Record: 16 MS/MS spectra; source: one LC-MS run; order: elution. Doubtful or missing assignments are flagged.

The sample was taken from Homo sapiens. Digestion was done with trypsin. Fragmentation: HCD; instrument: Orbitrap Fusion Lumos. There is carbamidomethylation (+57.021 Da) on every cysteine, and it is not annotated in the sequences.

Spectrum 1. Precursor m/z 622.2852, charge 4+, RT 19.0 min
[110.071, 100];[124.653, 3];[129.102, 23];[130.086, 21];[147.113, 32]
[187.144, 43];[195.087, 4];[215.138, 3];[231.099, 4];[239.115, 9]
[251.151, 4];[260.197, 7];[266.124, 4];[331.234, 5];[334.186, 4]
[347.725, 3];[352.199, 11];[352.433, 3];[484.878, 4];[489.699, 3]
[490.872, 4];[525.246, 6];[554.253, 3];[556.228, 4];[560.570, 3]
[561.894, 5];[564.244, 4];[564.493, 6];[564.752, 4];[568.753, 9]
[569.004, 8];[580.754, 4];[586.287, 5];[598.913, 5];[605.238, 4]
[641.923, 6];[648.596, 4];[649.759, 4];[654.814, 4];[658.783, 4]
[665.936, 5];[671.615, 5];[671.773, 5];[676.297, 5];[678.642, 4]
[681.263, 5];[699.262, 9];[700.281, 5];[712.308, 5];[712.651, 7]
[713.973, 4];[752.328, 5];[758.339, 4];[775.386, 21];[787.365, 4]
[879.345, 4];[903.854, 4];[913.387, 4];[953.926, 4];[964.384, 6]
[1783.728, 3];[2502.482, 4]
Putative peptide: TLHTEDTDHQHTASHGEEEALK (0.99)
Mods: none
Fragment assignments: {"Imm-H": 110.071, "y1-H2O": 129.102, "y1-NH3": 130.086, "y1": 147.113, "a2": 187.144, "int(HG)": 195.087, "b2": 215.138, "int(TE)": 231.099, "int(HT)": 239.115, "int(LH)": 251.151, "y2": 260.197, "int(HQ)": 266.124, "y3": 331.234, "b3-H2O": 334.186, "b3": 352.199, "y14³⁺": 525.246, "y20⁴⁺": 568.753, "y20⁴⁺+i": 569.004, "b10-H2O²⁺": 580.754, "y11²⁺": 586.287, "y12²⁺": 654.814, "b18³⁺": 676.297, "y18³⁺": 678.642, "y19³⁺": 712.308, "y7": 775.386, "y14²⁺": 787.365, "b8": 913.387}

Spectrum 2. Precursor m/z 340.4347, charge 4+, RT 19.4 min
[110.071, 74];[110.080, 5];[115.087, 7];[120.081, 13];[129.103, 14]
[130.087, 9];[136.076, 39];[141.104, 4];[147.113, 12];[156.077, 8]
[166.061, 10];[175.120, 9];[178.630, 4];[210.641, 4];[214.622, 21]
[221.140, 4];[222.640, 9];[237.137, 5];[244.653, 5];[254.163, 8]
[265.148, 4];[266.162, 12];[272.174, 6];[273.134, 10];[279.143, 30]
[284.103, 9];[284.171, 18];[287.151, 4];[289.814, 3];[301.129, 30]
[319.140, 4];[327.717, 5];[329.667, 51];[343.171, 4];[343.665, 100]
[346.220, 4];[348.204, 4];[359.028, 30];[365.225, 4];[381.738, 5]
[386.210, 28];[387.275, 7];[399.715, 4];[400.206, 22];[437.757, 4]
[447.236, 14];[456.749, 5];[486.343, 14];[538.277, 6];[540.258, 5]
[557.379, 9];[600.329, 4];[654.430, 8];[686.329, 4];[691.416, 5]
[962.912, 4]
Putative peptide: RRDEELIYHK (0.99)
Mods: none
Fragment assignments: {"Imm-H": 110.071, "y1-H2O": 129.103, "y1-NH3": 130.087, "Imm-Y": 136.076, "y1": 147.113, "b3²⁺": 214.622, "y2-H2O": 266.162, "int(YH-CO)": 273.134, "b4²⁺": 279.143, "y2": 284.171, "int(YH)": 301.129, "b5²⁺": 343.665, "b6²⁺": 400.206, "y3": 447.236, "b7²⁺": 456.749, "b8²⁺": 538.277, "b4-NH3": 540.258, "b5": 686.329}

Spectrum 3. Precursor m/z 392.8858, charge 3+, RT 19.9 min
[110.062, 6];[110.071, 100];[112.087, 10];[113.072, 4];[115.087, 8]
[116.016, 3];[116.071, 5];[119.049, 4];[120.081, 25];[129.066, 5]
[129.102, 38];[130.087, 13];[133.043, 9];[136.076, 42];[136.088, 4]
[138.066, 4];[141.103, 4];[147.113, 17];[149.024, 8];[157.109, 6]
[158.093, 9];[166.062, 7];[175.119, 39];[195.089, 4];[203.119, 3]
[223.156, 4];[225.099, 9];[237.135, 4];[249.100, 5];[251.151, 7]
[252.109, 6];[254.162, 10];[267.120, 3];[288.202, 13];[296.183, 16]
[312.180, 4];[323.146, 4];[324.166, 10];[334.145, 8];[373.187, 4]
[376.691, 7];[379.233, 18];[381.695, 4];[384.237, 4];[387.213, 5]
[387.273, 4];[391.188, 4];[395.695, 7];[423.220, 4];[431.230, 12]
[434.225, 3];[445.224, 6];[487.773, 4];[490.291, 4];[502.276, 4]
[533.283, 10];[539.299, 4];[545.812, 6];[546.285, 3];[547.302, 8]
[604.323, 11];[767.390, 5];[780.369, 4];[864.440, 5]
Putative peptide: RRPYGCVLR (0.99)
Mods: only the fixed ones
Fragment assignments: {"Imm-R-NH3": 112.087, "Imm-C(cam)": 133.043, "Imm-Y": 136.076, "b2²⁺": 157.109, "y1-NH3": 158.093, "y1": 175.119, "y2": 288.202, "b2-NH3": 296.183, "parent-NH3³⁺": 387.213, "y3": 387.273, "b6²⁺": 395.695, "b7²⁺": 445.224, "y4": 547.302, "y5": 604.323, "y6": 767.390, "y7": 864.440}

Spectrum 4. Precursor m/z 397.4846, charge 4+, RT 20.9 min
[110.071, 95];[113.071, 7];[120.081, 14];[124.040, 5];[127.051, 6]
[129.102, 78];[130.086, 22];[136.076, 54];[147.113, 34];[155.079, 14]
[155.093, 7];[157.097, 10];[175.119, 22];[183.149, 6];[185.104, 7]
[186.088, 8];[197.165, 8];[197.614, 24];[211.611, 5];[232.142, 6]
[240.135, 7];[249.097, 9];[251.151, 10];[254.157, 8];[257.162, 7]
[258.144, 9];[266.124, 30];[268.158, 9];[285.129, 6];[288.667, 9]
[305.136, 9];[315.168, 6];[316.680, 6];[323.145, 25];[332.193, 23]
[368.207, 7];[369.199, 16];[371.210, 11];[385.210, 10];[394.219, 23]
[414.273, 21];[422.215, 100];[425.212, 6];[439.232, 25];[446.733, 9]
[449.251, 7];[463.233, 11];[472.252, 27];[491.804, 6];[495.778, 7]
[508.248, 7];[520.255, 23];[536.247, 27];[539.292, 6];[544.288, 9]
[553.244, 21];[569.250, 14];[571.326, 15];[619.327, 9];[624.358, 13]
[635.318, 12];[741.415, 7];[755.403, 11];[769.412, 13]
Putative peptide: KLPSRPPPHYPGIK (0.60)
Fragment assignments: {"Imm-H": 110.071, "y1-H2O": 129.102, "y1-NH3": 130.086, "Imm-Y": 136.076, "y1": 147.113, "y4": 414.273, "y12³⁺": 449.251}

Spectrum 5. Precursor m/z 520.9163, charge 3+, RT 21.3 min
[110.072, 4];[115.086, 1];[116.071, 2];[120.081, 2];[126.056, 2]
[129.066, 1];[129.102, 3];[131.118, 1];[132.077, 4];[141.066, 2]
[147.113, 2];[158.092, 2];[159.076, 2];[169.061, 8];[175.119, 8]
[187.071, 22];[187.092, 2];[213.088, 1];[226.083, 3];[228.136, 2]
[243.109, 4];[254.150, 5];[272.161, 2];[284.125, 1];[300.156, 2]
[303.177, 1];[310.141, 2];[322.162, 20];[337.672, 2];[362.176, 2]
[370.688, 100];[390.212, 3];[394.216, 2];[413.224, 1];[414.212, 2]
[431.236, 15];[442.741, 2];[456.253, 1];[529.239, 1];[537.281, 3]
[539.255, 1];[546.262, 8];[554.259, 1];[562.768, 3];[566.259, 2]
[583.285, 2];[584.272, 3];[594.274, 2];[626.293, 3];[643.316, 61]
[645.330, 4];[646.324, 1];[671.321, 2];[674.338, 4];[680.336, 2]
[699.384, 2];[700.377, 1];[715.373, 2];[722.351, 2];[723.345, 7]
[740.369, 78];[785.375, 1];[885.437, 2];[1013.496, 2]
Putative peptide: NQLQGAM[Oxidation]QHFSQR (0.90)
Mods: oxidation on M7
Fragment assignments: {"Imm-H": 110.072, "Imm-F": 120.081, "y1-NH3": 158.092, "y1": 175.119, "y3-NH3²⁺": 187.092, "b2-NH3": 226.083, "b2": 243.109, "y2": 303.177, "y5²⁺": 337.672, "y3": 390.212, "y4": 537.281, "y9²⁺": 539.255, "y10-H2O²⁺": 594.274, "y5": 674.338, "y6-NH3": 785.375, "y7-CH4SO": 885.437, "y9-CH4SO": 1013.496}
Likely also present: EGIPPDQQR, charge 2, m/z 520.26; its peaks: b2 187.071, b3 300.156, y3 431.236, y4 546.262, y5 643.316, y6 740.369

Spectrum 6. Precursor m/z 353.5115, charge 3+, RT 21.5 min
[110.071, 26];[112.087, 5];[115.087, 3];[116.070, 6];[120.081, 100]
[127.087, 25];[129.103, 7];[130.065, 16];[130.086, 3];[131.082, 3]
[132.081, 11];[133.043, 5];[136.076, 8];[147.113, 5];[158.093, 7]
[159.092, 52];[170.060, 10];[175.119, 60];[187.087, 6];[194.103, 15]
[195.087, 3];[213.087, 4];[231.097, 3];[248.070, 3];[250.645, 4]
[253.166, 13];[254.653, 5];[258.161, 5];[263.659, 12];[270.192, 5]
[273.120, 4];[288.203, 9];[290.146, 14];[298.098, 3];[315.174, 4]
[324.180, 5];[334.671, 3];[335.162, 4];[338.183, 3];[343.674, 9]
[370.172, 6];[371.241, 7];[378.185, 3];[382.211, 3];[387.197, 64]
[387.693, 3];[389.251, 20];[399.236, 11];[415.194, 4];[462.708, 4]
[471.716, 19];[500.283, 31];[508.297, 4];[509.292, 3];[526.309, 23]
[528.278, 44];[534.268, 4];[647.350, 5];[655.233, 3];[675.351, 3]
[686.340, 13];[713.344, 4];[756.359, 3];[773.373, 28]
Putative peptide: VWSCHTLR (0.99)
Mods: only the fixed ones
Fragment assignments: {"Imm-H": 110.071, "Imm-R-NH3": 112.087, "Imm-C(cam)": 133.043, "y1-NH3": 158.093, "Imm-W": 159.092, "y1": 175.119, "int(SC)": 248.070, "y4-H2O²⁺": 254.653, "a2": 258.161, "y4²⁺": 263.659, "y2-H2O": 270.192, "y2": 288.203, "int(CH)": 298.098, "y5-H2O²⁺": 334.671, "y5-NH3²⁺": 335.162, "y5²⁺": 343.674, "y3-H2O": 371.241, "y6-H2O²⁺": 378.185, "y3": 389.251, "y7-NH3²⁺": 471.716, "y4-H2O": 508.297, "y4": 526.309, "y5": 686.340, "y6": 773.373}

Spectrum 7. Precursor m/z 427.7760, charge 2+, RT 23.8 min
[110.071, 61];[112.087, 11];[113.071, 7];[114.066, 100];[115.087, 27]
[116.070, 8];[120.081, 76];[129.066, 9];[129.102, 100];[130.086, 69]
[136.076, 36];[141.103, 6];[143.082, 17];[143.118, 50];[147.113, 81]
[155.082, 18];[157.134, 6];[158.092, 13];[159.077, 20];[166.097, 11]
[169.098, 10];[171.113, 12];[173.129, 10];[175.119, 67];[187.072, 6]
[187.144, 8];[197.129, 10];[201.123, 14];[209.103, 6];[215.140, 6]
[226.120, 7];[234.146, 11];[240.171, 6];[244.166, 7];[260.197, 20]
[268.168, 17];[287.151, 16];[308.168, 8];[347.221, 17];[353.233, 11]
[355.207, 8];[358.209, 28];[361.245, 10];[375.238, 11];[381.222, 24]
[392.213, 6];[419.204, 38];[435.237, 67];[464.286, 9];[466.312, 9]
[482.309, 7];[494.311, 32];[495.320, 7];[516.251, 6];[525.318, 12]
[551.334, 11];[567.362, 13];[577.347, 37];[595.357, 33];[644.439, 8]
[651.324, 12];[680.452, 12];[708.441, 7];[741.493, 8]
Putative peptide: QPQLKLK (0.40)
Fragment assignments: {"y1-H2O": 129.102, "y1-NH3": 130.086, "y1": 147.113, "b2": 226.120, "y2": 260.197, "a5": 567.362, "b5-H2O": 577.347, "b5": 595.357, "b6": 708.441}

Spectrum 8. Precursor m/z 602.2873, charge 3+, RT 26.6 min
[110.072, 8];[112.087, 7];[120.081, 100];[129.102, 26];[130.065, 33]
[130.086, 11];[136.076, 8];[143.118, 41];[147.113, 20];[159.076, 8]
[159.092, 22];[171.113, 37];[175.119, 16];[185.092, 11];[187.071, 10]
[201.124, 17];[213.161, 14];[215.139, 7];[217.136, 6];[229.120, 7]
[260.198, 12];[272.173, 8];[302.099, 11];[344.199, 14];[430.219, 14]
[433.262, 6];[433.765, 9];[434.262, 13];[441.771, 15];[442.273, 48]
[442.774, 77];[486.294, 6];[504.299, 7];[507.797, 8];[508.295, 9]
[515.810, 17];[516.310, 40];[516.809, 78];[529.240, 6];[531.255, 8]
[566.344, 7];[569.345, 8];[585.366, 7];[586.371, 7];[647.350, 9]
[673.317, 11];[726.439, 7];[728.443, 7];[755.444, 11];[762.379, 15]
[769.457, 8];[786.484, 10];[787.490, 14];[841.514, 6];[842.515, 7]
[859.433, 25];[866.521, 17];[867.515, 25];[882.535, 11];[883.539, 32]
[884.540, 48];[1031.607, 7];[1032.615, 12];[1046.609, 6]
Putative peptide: KQEAESWSPDACLGVK (0.90)
Mods: only the fixed ones
Fragment assignments: {"b2-H2O²⁺": 120.081, "y1-H2O": 129.102, "y1-NH3": 130.086, "y1": 147.113, "Imm-W": 159.092, "b3-NH3²⁺": 185.092, "b4²⁺": 229.120, "y8²⁺": 430.219, "y6": 647.350, "b6": 673.317, "y7": 762.379, "y8": 859.433}

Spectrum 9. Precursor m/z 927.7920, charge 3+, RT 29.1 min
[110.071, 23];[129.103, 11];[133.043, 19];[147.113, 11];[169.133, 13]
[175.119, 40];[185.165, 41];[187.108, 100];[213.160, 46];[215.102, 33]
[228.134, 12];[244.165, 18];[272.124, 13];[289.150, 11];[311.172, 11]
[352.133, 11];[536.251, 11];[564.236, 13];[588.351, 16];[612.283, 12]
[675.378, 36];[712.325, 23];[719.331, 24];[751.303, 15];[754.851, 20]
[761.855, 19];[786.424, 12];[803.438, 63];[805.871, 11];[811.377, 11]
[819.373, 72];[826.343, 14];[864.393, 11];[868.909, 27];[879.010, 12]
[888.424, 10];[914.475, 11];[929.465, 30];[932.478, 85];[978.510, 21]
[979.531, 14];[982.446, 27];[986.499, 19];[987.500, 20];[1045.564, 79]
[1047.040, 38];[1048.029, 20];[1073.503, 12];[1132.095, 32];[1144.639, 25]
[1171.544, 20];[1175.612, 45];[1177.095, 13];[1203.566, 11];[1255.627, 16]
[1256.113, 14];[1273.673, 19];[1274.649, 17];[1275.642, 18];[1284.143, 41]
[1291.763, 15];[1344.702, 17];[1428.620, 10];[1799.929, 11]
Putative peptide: DVGCSGLHRPQTEAEVLEQSAQTLR (0.99)
Mods: only the fixed ones
Fragment assignments: {"Imm-H": 110.071, "Imm-C(cam)": 133.043, "y1": 175.119, "int(VL-CO)": 185.165, "a2": 187.108, "int(VL)": 213.160, "b2": 215.102, "b3": 272.124, "y5": 588.351, "y6": 675.378, "b13²⁺": 719.331, "b14²⁺": 754.851, "y7": 803.438, "b15²⁺": 819.373, "b8": 826.343, "b16²⁺": 868.909, "y8-H2O": 914.475, "y8": 932.478, "y17²⁺": 978.510, "b9": 982.446, "y9": 1045.564, "y18²⁺": 1047.040, "y20²⁺": 1132.095, "y10": 1144.639, "y21²⁺": 1175.612, "y22²⁺": 1255.627, "y11": 1273.673, "y23²⁺": 1284.143, "y12": 1344.702, "y16": 1799.929}

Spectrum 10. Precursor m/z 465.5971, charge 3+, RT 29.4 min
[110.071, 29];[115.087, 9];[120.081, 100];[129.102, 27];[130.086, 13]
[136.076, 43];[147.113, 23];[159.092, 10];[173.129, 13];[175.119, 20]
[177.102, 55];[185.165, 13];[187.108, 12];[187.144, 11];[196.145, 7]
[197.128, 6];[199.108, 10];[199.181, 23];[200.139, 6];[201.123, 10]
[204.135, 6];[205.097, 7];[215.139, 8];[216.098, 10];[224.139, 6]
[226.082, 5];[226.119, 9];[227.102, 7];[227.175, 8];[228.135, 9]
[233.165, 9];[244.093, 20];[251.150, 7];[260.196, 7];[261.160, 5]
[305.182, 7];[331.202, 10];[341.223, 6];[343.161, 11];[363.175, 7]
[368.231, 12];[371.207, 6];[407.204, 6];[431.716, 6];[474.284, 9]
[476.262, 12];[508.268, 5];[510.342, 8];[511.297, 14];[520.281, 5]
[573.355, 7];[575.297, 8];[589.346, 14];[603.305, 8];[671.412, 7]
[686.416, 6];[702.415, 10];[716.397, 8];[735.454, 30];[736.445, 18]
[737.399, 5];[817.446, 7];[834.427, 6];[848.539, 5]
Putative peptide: GFNEVIPQHLLK (0.99)
Mods: none
Fragment assignments: {"Imm-H": 110.071, "Imm-F": 120.081, "y1-H2O": 129.102, "y1-NH3": 130.086, "y1": 147.113, "a2": 177.102, "y3²⁺": 187.144, "b2": 205.097, "y2": 260.196, "int(NEV)": 343.161, "y6²⁺": 368.231, "int(IPQH)": 476.262, "y4": 510.342, "int(PQHLL)": 589.346, "y6": 735.454, "y7": 848.539}

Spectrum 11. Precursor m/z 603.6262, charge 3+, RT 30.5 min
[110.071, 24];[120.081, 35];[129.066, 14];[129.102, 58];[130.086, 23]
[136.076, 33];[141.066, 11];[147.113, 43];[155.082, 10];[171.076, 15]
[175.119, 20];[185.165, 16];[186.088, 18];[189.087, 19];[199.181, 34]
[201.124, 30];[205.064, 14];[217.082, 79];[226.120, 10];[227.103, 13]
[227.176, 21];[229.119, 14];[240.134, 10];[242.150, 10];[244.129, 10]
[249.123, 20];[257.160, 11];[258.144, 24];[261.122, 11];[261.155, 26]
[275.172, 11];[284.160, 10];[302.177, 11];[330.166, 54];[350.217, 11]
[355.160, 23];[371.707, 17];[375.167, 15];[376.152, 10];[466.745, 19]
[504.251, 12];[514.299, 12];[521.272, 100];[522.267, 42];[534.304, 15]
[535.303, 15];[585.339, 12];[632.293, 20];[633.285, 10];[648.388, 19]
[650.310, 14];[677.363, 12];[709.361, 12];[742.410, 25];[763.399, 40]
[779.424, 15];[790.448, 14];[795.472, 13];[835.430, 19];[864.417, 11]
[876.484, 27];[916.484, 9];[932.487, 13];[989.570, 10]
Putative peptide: M[Oxidation]GLDSEEGWRPLFQK (0.60)
Fragment assignments: {"Imm-F": 120.081, "y1-H2O": 129.102, "y1-NH3": 130.086, "b2-CH4SO": 141.066, "y1": 147.113, "b2": 205.064, "y2-H2O": 257.160, "y2-NH3": 258.144, "y2": 275.172}
Likely also present: TDLLLEPYNK, charge 2, m/z 603.32; its peaks: b2 217.082, y2 261.155, b3 330.166, y4 521.272, y5 650.310, y6 763.399, y7 876.484, y8 989.570

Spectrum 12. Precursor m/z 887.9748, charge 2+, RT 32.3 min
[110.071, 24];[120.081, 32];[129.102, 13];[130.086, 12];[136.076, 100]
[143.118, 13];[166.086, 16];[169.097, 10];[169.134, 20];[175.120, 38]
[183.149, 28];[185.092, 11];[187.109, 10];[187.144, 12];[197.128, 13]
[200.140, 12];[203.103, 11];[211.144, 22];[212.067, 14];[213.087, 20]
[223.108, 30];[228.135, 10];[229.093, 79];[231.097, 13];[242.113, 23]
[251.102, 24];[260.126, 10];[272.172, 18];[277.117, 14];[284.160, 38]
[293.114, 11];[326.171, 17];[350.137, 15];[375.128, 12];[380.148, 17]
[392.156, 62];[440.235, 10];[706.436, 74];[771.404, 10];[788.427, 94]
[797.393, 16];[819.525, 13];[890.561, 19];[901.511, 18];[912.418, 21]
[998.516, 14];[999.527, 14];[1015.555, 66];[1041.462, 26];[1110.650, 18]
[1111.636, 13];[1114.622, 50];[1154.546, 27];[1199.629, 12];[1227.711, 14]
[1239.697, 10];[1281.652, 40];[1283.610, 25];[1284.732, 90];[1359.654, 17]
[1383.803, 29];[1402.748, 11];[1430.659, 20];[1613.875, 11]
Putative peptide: NNYVGLVNIPTASVTGR (0.99)
Mods: none
Fragment assignments: {"Imm-Y": 136.076, "int(SV-H2O)": 169.097, "y1": 175.120, "int(IP-CO)": 183.149, "int(SV)": 187.109, "int(NI-CO)": 200.140, "int(IP)": 211.144, "b2-NH3": 212.067, "int(NI)": 228.135, "b2": 229.093, "int(TAS-H2O)": 242.113, "int(TAS)": 260.126, "b3-NH3": 375.128, "b3": 392.156, "y8-NH3": 771.404, "y8": 788.427, "y9": 901.511, "y10": 1015.555, "y11": 1114.622, "y12": 1227.711, "y13": 1284.732, "y14": 1383.803}
Likely also present: ETIFELEDEVEQHR, charge 2, m/z 887.42; its peaks: b2 231.097, y3 440.235, y6 797.393, y7 912.418, y8 1041.462, y9 1154.546, y11 1430.659

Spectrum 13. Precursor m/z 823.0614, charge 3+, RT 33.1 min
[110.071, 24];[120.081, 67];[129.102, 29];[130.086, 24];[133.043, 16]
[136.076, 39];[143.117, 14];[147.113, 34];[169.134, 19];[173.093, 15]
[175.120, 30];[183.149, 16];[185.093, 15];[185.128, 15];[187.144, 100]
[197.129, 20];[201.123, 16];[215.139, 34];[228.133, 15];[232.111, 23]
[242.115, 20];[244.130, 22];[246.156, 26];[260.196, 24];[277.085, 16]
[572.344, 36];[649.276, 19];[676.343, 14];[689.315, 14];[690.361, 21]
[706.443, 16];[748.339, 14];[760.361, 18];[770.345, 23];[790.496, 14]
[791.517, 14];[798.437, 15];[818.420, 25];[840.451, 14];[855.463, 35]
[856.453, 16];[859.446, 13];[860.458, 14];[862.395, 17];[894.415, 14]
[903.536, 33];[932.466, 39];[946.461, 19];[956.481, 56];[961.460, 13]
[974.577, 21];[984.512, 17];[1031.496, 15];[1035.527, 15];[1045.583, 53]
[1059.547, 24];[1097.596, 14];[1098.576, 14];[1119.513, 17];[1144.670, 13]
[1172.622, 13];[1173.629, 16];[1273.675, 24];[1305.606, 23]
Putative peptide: TLGEGEFGAVM[Oxidation]EGQLNQDDSILK (0.90)
Mods: oxidation on M11
Fragment assignments: {"Imm-F": 120.081, "y1-H2O": 129.102, "y1-NH3": 130.086, "y1": 147.113, "y3²⁺": 187.144, "b2-H2O": 197.129, "b2": 215.139, "int(GAV)": 228.133, "y2": 260.196, "y6": 690.361, "y7": 818.420, "b9": 862.395, "y8": 932.466, "b10": 961.460}

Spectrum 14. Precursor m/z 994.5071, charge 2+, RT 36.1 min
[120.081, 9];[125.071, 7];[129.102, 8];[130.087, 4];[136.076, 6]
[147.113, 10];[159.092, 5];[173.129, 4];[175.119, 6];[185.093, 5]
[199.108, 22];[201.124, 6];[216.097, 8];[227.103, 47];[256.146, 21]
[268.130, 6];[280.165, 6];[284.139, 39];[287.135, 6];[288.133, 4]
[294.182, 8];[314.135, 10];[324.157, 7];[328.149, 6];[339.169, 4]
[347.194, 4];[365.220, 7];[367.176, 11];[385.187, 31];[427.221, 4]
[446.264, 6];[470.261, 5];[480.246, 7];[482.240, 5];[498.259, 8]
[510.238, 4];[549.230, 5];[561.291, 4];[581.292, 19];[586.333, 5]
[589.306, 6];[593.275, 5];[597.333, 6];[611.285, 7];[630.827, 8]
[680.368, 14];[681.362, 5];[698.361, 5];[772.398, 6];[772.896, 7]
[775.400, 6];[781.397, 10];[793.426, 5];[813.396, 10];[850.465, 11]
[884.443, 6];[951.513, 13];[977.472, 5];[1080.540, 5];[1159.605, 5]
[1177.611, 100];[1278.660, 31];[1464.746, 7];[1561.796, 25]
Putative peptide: LSPEPWTPETGLVTDAFK (0.99)
Mods: none
Fragment assignments: {"Imm-F": 120.081, "y1-H2O": 129.102, "y1-NH3": 130.087, "y1": 147.113, "Imm-W": 159.092, "a2": 173.129, "int(SP)": 185.093, "int(TP)": 199.108, "b2": 201.124, "int(PE)": 227.103, "int(PW-CO)": 256.146, "b3-H2O": 280.165, "int(PW)": 284.139, "int(WT)": 288.133, "y2": 294.182, "int(SPE)": 314.135, "int(PEP)": 324.157, "int(TPE)": 328.149, "y3": 365.220, "int(PWT-H2O)": 367.176, "int(PWT)": 385.187, "b4": 427.221, "y4": 480.246, "int(PWTP)": 482.240, "int(PETGL)": 498.259, "int(PEPW)": 510.238, "y5": 581.292, "y11²⁺": 589.306, "int(PEPWT)": 611.285, "y12-H2O²⁺": 630.827, "y6": 680.368, "y14-H2O²⁺": 772.398, "y14-NH3²⁺": 772.896, "y14²⁺": 781.397, "y8": 850.465, "y9": 951.513, "y10": 1080.540, "y11-H2O": 1159.605, "y11": 1177.611, "y12": 1278.660, "y13": 1464.746, "y14": 1561.796}

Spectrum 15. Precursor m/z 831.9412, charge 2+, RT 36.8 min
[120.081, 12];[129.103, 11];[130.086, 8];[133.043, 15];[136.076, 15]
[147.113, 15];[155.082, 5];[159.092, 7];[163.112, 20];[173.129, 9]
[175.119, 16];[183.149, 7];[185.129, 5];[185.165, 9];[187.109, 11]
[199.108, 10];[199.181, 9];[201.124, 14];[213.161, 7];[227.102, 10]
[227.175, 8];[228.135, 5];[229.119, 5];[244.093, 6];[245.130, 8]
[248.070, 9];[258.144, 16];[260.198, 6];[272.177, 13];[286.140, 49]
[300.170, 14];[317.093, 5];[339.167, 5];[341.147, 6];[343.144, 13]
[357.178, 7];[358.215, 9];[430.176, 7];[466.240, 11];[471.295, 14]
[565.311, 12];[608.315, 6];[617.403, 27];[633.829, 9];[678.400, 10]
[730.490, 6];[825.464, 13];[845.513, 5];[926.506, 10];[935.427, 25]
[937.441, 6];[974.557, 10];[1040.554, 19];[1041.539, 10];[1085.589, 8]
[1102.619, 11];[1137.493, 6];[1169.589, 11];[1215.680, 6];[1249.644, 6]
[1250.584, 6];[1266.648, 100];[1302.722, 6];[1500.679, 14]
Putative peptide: ISCSIQEDLPFLLK (0.99)
Mods: only the fixed ones
Fragment assignments: {"Imm-F": 120.081, "y1-H2O": 129.103, "y1-NH3": 130.086, "Imm-C(cam)": 133.043, "y1": 147.113, "a2": 173.129, "b2": 201.124, "y2": 260.198, "b3-H2O": 343.144, "int(LPF)": 358.215, "b4-H2O": 430.176, "int(LPFL)": 471.295, "y5": 617.403, "y6": 730.490, "y7": 845.513, "y8": 974.557, "y9-NH3": 1085.589, "y9": 1102.619, "y11": 1302.722}
Likely also present: DGLLPENTFIVGYAR, charge 2, m/z 832.94; its peaks: y1 175.119, b3 286.140, y4 466.240, y5 565.311, y7 825.464, y8 926.506, y9 1040.554, y10 1169.589, y11 1266.648

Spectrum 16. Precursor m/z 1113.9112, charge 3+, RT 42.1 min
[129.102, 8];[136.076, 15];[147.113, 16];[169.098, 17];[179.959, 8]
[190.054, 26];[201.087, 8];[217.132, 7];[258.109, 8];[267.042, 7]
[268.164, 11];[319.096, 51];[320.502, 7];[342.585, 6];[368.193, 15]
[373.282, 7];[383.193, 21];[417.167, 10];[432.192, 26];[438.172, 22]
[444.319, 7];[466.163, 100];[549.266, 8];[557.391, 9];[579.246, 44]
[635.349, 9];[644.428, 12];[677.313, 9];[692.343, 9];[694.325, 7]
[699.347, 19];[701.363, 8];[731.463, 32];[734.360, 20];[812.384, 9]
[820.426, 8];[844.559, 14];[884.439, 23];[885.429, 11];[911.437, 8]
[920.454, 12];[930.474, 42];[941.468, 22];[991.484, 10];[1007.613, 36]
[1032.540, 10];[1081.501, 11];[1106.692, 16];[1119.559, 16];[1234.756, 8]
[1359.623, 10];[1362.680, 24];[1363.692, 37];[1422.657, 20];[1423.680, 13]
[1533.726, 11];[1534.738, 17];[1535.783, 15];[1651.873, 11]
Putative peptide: LGGGM[Oxidation]PGLGQGPPTDAPAVDTAEQVYISSLALLK (0.90)
Mods: oxidation on M5
Fragment assignments: {"y1-H2O": 129.102, "Imm-Y": 136.076, "y1": 147.113, "int(PGL)": 268.164, "b5-CH4SO": 368.193, "y3": 373.282, "int(PAVD)": 383.193, "b5": 432.192, "y4": 444.319, "b8-CH4SO": 635.349, "y6": 644.428, "b8": 699.347, "y7": 731.463, "y8": 844.559, "b10": 884.439, "b11": 941.468, "y9": 1007.613, "y10": 1106.692, "y11": 1234.756, "b16": 1422.657}